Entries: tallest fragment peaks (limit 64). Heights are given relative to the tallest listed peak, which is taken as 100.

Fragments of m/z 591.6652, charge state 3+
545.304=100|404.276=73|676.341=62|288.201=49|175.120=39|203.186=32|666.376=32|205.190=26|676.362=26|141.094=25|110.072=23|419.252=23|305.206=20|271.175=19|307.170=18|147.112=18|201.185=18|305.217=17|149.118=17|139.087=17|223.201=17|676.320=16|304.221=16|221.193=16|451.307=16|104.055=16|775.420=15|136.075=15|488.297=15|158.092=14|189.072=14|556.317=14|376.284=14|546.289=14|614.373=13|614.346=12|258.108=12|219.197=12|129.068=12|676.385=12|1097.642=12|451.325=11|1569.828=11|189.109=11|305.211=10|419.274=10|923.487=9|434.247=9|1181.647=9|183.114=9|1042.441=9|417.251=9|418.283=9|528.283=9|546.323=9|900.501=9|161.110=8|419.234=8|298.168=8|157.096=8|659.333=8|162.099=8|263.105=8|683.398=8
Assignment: [iTRAQ8plex]-NHGLFGLNEAQLR, almost certain
PTMs: an iTRAQ 8-plex tag on the N-terminus
Precursor error: +5.7 ppm
Protein's organism: Felis catus
Neutral mass: 1771.974 Da
Labelled peaks: 175.12 y1+; 288.20 y2+; 900.50 y8+; 419.25 b1+; 556.32 b2+; 307.17 b3++; 158.09 y1-NH3+; 271.18 y2-NH3+; 298.17 b3-H2O++; 110.07 imm(H); 305.21 intact tag

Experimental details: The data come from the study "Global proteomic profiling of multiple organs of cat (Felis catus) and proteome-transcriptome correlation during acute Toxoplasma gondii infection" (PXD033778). The specimen is from Felis catus. Recorded for this sample: time: 7 days post-infection. For digestion, trypsin was used. The measurements were made on TripleTOF 5600.